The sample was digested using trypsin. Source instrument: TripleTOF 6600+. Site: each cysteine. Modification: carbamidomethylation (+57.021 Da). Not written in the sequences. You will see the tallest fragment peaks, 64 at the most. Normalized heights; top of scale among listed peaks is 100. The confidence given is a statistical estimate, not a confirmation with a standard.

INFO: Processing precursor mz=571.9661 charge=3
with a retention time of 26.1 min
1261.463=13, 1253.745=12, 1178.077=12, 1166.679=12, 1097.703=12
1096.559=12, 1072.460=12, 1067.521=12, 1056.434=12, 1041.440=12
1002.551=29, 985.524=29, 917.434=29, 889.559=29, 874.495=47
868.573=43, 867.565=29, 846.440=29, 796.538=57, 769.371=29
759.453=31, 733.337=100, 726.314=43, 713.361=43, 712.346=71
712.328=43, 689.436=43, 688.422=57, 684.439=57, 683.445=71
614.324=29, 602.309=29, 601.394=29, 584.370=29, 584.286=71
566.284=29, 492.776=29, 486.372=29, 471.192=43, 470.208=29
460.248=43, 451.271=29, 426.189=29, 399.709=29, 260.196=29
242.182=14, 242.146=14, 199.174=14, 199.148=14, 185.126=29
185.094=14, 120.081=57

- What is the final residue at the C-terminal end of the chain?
  K (lysine).

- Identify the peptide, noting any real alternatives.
  FHADLQQDASDLLLK [confident, 99%]

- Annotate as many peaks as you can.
  260.196  y2
486.372  y4
601.394  y5
688.422  y6
759.453  y7
874.495  y8
1002.551  y9
471.192  b4
584.286  b5
712.346  b6
584.370  y5-17
985.524  y9-17
492.776  y9-18^2+
566.284  prec-17^3+
120.081  imm(F)

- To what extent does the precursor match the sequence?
  Calculated m/z: 571.9651; error: +1.8 ppm.

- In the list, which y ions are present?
  y2, y4, y5, y6, y7, y8 and y9.